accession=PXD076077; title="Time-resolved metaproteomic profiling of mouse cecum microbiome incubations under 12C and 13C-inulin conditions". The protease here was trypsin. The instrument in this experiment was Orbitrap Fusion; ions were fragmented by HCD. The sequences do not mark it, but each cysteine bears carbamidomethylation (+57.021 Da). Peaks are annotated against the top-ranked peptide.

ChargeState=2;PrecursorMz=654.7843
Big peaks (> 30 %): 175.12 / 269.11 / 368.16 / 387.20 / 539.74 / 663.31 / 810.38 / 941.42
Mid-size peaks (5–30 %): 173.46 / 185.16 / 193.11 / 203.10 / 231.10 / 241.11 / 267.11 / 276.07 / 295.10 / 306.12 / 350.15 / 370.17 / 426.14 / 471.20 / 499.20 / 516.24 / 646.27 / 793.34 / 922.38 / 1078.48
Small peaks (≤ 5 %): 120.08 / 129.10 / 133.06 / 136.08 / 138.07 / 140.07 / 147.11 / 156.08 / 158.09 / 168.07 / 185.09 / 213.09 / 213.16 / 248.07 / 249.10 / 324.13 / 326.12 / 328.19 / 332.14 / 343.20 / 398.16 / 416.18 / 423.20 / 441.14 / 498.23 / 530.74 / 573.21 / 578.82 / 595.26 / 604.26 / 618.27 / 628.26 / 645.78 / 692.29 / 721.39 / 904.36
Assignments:
175.12,y1 +R
387.20,y3 +PD
516.24,y4 +E
663.31,y5 +F
810.38,y6 +F
941.42,y7 +M
1078.48,y8 +H
539.74,y8(2+)
604.26,y9(2+) +E
231.10,b2 +TE
368.16,b3 +H
499.20,b4 +M
646.27,b5 +F
793.34,b6 +F
922.38,b7 +E
158.09,y1-NH3
370.17,y3-NH3
498.23,y4-H2O
530.74,y8-H2O(2+)
595.26,y9-H2O(2+)
213.09,b2-H2O
350.15,b3-H2O
628.26,b5-H2O
904.36,b7-H2O
203.10,a2
471.20,a4
618.27,a5
645.78,prec-H2O(2+)
241.11,internal HM-CO
249.10,internal EH-H2O
267.11,internal EH
269.11,internal HM
416.18,internal HMF
120.08,Imm-F
What it could be: {"TEHMFFEPDR": "very strong"}
Elemental formula: C58H81N15O18S
Theoretical neutral mass: 1307.5605 Da
Precursor mass error: -4.9 ppm
Matched intensity: 83%
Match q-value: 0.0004